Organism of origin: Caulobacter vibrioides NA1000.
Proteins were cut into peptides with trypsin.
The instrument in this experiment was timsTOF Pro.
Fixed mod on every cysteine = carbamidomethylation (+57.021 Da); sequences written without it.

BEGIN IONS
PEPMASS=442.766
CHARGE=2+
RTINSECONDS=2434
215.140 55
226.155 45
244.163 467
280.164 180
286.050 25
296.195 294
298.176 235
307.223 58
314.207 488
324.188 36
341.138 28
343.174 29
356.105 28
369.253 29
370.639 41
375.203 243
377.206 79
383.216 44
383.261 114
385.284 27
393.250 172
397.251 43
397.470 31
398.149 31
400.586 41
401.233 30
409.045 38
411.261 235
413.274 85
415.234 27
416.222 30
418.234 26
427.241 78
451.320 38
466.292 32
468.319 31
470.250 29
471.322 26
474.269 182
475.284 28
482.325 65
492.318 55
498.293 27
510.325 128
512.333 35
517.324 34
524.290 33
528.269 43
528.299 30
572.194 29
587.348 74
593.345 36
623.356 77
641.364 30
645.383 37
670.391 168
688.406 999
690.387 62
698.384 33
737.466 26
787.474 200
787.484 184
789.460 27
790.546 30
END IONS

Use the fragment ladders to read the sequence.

Since the precursor at m/z 442.766 has charge 2+, its neutral mass is 883.517 Da.

y series, read from the C-terminus, beginning at water plus a proton (19.018):
y2 244.163: +225.145 = a gap that could be K + P
y3 375.203: +131.040 = M
y4 474.269: +99.066 = V
y5 587.348: +113.079 = L/I
y6 688.406: +101.058 = T
y7 787.474: +99.068 = V
Subtract the last y ion from the whole peptide (MH+): 97.05 = P

We read the b series from the N-terminus, starting from a proton (1.007):
b ion 298.176: +297.169 = unidentified residues
b ion 411.261: +113.085 = L/I
b ion 510.325: +99.064 = V
b ion 641.364: +131.039 = M
Step from the last b ion to MH+ less water: 225.15 = a gap that could be K + P

Combined: PVTLVM[225.145]. These steps give only the mass of each gap. I and L are not distinguished.

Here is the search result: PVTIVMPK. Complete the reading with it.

225.145 = PK (calculated 225.148)
Whole peptide: calculated 883.520 Da, measured 883.517.

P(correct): 0.99
Interpreted peaks: [(244.163, "y2"), (375.203, "y3"), (474.269, "y4"), (587.348, "y5"), (688.406, "y6"), (787.474, "y7"), (298.176, "b3"), (411.261, "b4"), (510.325, "b5"), (641.364, "b6"), (226.155, "y2-H2O"), (670.391, "y6-H2O"), (280.164, "b3-H2O"), (393.250, "b4-H2O"), (492.318, "b5-H2O"), (623.356, "b6-H2O"), (383.261, "a4"), (296.195, "internal VTI-H2O"), (314.207, "internal VTI"), (413.274, "internal VTIV")]